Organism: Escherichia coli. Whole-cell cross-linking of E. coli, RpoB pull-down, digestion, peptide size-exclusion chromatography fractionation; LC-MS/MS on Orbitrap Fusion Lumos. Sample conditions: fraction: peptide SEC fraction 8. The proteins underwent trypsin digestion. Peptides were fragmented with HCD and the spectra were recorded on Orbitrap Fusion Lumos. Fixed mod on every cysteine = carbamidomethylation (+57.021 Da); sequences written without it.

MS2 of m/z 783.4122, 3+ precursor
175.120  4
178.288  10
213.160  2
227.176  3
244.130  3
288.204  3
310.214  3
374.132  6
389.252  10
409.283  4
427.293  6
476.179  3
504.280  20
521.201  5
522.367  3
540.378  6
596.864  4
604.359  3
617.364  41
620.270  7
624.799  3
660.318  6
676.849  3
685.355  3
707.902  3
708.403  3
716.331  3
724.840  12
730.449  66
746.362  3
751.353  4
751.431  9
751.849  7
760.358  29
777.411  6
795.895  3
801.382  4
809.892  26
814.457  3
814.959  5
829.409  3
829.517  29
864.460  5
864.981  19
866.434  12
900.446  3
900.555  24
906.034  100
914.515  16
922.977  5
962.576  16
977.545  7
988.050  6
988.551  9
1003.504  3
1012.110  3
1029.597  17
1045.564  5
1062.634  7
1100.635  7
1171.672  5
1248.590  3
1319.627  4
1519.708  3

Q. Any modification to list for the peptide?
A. No reportable modification.

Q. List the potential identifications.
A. GSNDFVTNVDKAAEAVIIDTIR [99%]

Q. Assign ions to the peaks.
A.
y1: 175.12
internal VI: 213.16
internal II: 227.18
y4-NH3^2: 244.13
y2: 288.20
b4: 374.13
y3: 389.25
y4: 504.28
b5: 521.20
y5: 617.36
b6: 620.27
b12^2: 624.80
b13^2: 660.32
y13^2: 707.90
y13^2 13C: 708.40
b14-NH3^2: 716.33
b14^2: 724.84
y6: 730.45
b15-H2O^2: 751.35
b15-NH3^2: 751.85
b15^2: 760.36
precursor-H2O^3: 777.41
b16-NH3^2: 801.38
b16^2: 809.89
y15^2: 814.46
y15^2 13C: 814.96
y7: 829.52
y16^2: 864.98
b17^2: 866.43
y8: 900.56
y17^2: 914.52
b18^2: 922.98
y18^2: 988.05
y18^2 13C: 988.55
y9: 1029.60
y19^2: 1045.56
y10: 1100.64
y11: 1171.67
b12: 1248.59
b13: 1319.63
b15: 1519.71